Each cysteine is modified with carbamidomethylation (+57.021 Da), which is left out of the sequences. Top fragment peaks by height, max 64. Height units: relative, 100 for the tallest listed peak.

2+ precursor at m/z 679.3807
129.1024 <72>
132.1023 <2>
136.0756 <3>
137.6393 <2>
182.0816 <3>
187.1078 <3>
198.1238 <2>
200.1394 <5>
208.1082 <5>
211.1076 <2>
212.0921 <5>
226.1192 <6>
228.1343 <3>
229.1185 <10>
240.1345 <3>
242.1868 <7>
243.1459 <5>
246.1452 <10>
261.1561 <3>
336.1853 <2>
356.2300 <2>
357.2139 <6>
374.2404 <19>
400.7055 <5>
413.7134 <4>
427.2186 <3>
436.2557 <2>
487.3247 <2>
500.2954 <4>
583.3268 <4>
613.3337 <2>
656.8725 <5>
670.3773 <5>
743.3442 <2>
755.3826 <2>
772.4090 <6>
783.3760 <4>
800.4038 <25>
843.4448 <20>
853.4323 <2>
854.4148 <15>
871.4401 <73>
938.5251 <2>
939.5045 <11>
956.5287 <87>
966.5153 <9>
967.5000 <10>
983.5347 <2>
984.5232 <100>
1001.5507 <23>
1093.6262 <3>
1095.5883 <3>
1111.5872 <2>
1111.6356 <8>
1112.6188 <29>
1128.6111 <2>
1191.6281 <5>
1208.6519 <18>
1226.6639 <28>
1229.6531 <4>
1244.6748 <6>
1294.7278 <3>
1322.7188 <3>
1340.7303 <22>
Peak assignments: 132.1023 y1 +L, 246.1452 y2 +N, 374.2404 y3 +K, 487.3247 y4 +L, 1128.6111 y10, 1229.6531 y11 +T, 500.2954 b4, 336.1853 b6 2+ +GN, 800.4038 b7 +E, 400.7055 b7 2+, 871.4401 b8 +A, 984.5232 b9 +L, 1112.6188 b10 +K, 1226.6639 b11 +N, 228.1343 y2-H2O, 229.1185 y2-NH3, 356.2300 y3-H2O, 357.2139 y3-NH3, 1111.5872 y10-NH3, 783.3760 b7-NH3, 853.4323 b8-H2O, 854.4148 b8-NH3, 427.2186 b8-H2O 2+, 966.5153 b9-H2O, 967.5000 b9-NH3, 1095.5883 b10-NH3, 1208.6519 b11-H2O, 772.4090 a7, 843.4448 a8, 956.5287 a9, 670.3773 precursor-H2O 2+, 242.1868 internal LK, 243.1459 internal KN
Possible sequences:
1. KTNRGNEALKNL	99%
Chemical formula: C56H100N20O19 | Explained intensity: 70% | Backbone bonds with an ion: 9 of 11 | Taxon: Caenorhabditis elegans | Observed mass: 1356.747 Da

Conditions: The sample under study is from Caenorhabditis elegans. Sample details: strain: syp-4::ha(ie29); gfp::cosa-1(meIs8); genotype: HA-tagged SYP-4, GFP-tagged COSA-1; material: meiotic nuclei from germline; time: young adult (48 hours after L1); medium: peptone-enriched nematode growth medium with E. coli OP50; treatment: bait: anti-HA antibody (SYP-4::HA); extract: anti-HA immunoprecipitation, in-gel digestion. Digested with chymotrypsin.